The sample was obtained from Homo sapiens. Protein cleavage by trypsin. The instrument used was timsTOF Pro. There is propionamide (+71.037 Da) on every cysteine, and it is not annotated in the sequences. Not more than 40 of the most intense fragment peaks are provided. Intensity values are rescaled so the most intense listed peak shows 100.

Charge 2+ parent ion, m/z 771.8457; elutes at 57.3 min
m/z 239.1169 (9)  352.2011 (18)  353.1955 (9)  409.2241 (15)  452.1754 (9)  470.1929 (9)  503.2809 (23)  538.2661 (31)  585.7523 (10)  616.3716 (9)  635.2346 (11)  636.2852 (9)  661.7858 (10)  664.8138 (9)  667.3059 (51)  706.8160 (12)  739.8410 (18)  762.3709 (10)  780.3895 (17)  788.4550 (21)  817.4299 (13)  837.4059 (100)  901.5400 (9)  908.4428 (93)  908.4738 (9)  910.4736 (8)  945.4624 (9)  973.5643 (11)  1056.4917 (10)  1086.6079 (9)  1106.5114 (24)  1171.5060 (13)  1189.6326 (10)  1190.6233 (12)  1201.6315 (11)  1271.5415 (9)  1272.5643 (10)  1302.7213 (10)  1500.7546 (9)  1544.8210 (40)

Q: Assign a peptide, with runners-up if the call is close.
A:
* [Acetyl]-AASTDM[Oxidation]AGLEESFR (0.99)

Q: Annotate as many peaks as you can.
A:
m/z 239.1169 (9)[n/a]  352.2011 (18)[n/a]  353.1955 (9)[n/a]  409.2241 (15)[y3]  452.1754 (9)[n/a]  470.1929 (9)[b5-H2O]  503.2809 (23)[n/a]  538.2661 (31)[y4]  585.7523 (10)[y10^2]  616.3716 (9)[n/a]  635.2346 (11)[b6]  636.2852 (9)[y11^2]  661.7858 (10)[n/a]  664.8138 (9)[n/a]  667.3059 (51)[y5]  706.8160 (12)[y13-NH3^2]  739.8410 (18)[precursor-CH4SO^2]  762.3709 (10)[y6-H2O]  780.3895 (17)[y6]  788.4550 (21)[n/a]  817.4299 (13)[n/a]  837.4059 (100)[y7]  901.5400 (9)[n/a]  908.4428 (93)[y8]  908.4738 (9)[n/a]  910.4736 (8)[n/a]  945.4624 (9)[n/a]  973.5643 (11)[n/a]  1056.4917 (10)[n/a]  1086.6079 (9)[n/a]  1106.5114 (24)[y10-CH4SO]  1171.5060 (13)[n/a]  1189.6326 (10)[n/a]  1190.6233 (12)[n/a]  1201.6315 (11)[n/a]  1271.5415 (9)[y11]  1272.5643 (10)[n/a]  1302.7213 (10)[n/a]  1500.7546 (9)[n/a]  1544.8210 (40)[n/a]